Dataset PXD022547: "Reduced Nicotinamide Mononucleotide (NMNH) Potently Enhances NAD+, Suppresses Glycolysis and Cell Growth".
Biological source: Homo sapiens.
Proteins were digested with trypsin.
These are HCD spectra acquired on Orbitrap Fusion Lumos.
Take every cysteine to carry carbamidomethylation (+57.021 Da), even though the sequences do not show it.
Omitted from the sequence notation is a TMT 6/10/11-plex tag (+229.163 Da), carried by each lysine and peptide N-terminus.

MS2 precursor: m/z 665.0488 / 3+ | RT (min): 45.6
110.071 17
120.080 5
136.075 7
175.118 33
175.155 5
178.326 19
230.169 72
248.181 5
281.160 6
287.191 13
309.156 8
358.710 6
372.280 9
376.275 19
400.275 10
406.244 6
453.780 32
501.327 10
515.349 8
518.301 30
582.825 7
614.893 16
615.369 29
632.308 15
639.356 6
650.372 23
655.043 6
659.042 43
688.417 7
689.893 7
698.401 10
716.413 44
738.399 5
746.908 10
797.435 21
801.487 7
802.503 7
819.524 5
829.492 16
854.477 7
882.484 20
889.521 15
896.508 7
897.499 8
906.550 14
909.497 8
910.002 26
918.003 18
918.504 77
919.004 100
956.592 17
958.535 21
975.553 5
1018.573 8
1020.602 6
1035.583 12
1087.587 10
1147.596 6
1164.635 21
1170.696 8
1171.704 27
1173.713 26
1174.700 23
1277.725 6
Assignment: GITNTLEESSSLKR
Match confidence: near certain, 99%
Competing matches: none in contention
Molecular formula: C79[13C]8H151N21[15N]2O29
Precursor error: -0.6 ppm
Matched intensity: 52%
Organism: Homo sapiens
Neutral mass: 1992.125 Da
Ions assigned:
110.071 17 n/a
120.080 5 n/a
136.075 7 n/a
175.118 33 y1
175.155 5 n/a
178.326 19 n/a
230.169 72 cleaved tag
248.181 5 n/a
281.160 6 n/a
287.191 13 b1
309.156 8 n/a
358.710 6 n/a
372.280 9 a2
376.275 19 n/a
400.275 10 b2
406.244 6 n/a
453.780 32 y6^2+
501.327 10 b3
515.349 8 y2-17
518.301 30 y7^2+
582.825 7 y8^2+
614.893 16 n/a
615.369 29 b4
632.308 15 n/a
639.356 6 y9^2+
650.372 23 n/a
655.043 6 n/a
659.042 43 p-18^3+
688.417 7 a5
689.893 7 y10^2+
698.401 10 b5-18
716.413 44 b5
738.399 5 y11-17^2+
746.908 10 y11^2+
797.435 21 y12^2+
801.487 7 n/a
802.503 7 y5-17
819.524 5 y5
829.492 16 b6
854.477 7 n/a
882.484 20 n/a
889.521 15 y6-17
896.508 7 n/a
897.499 8 n/a
906.550 14 y6
909.497 8 n/a
910.002 26 b13^2+
918.003 18 n/a
918.504 77 n/a
919.004 100 n/a
956.592 17 n/a
958.535 21 b7
975.553 5 n/a
1018.573 8 y7-17
1020.602 6 n/a
1035.583 12 y7
1087.587 10 b8
1147.596 6 y8-17
1164.635 21 y8
1170.696 8 n/a
1171.704 27 n/a
1173.713 26 n/a
1174.700 23 n/a
1277.725 6 y9